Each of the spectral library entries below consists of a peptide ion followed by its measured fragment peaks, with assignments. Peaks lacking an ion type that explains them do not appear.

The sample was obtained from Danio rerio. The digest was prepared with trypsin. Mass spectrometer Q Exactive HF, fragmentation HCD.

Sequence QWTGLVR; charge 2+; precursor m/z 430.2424
-----
* 158.09   4 = y(1)-NH3
* 159.08   3 = int. TG
* 159.09   6 = immonium W
* 175.12   27 = y(1)
* 257.16   5 = y(2)-NH3
* 264.17   3 = y(5)-H2O++
* 272.16   4 = int. TGL
* 273.17   3 = y(5)++
* 274.19   16 = y(2)
* 287.15   14 = a(2)
* 297.14   13 = b(2)-H2O
* 298.12   10 = b(2)-NH3
* 315.15   2 = b(2)
* 357.70   2 = y(6)-NH3++
* 387.27   10 = y(3)
* 398.18   3 = b(3)-H2O
* 399.17   2 = b(3)-NH3
* 421.24   81 = prec-H2O++
* 427.27   2 = y(4)-NH3
* 444.29   54 = y(4)
* 455.20   2 = b(4)-H2O
* 456.19   3 = b(4)-NH3
* 527.33   4 = y(5)-H2O
* 528.32   3 = y(5)-NH3
* 545.34   100 = y(5)
* 568.29   7 = b(5)-H2O
* 667.36   3 = b(6)-H2O
* 731.42   11 = y(6)
-----
Probability: 99%

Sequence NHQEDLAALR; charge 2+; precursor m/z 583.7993
-----
* 110.07   28 = immonium H
* 175.12   36 = y(1)
* 224.12   9 = a(2)
* 235.08   49 = b(2)-NH3
* 252.11   100 = b(2)
* 266.12   5 = int. HQ
* 288.21   7 = y(2)
* 359.24   5 = y(3)
* 363.14   11 = b(3)-NH3
* 380.17   18 = b(3)
* 430.28   8 = y(4)
* 526.78   40 = y(9)++
* 543.36   25 = y(5)
* 575.29   46 = prec-NH3++
* 658.39   18 = y(6)
* 787.43   52 = y(7)
* 897.48   9 = y(8)-H2O
* 898.47   21 = y(8)-NH3
* 915.49   90 = y(8)
-----
Probability: 99%

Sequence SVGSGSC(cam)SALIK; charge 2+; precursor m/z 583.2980
-----
* 129.10   49 = y(1)-H2O
* 130.09   14 = y(1)-NH3
* 133.04   7 = immonium C(cam)
* 147.11   27 = y(1)
* 159.11   100 = a(2)
* 169.10   7 = b(2)-H2O
* 187.11   29 = b(2)
* 244.13   10 = b(3)
* 260.20   9 = y(2)
* 574.30   16 = prec-H2O++
* 691.39   7 = y(6)
* 835.44   18 = y(8)
* 904.46   9 = y(9)-H2O
* 922.48   9 = y(9)
* 961.48   9 = y(10)-H2O
* 979.49   68 = y(10)
-----
Probability: 99%

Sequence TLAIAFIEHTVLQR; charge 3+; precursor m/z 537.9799
-----
* 110.07   14 = immonium H
* 120.08   31 = immonium F
* 157.13   17 = int. LA-CO
* 175.12   9 = y(1)
* 185.13   17 = int. LA
* 187.14   100 = a(2)
* 201.13   4 = int. TV
* 215.14   35 = b(2)
* 233.17   7 = int. FI-CO
* 256.17   11 = int. AIA
* 261.16   4 = int. FI
* 268.17   4 = b(3)-H2O
* 286.18   9 = b(3)
* 377.22   6 = y(6)++
* 403.24   7 = int. AIAF
* 416.26   4 = y(3)
* 432.74   4 = y(7)-H2O++
* 498.29   5 = y(8)++
* 515.34   6 = y(4)
* 571.82   7 = y(9)++
* 607.35   22 = y(10)++
* 616.38   10 = y(5)
* 663.88   6 = y(11)++
* 699.40   12 = y(12)++
* 753.44   14 = y(6)
* 882.48   26 = y(7)
* 995.56   13 = y(8)
* 1142.63   7 = y(9)
* 1213.67   5 = y(10)
-----
Probability: 99%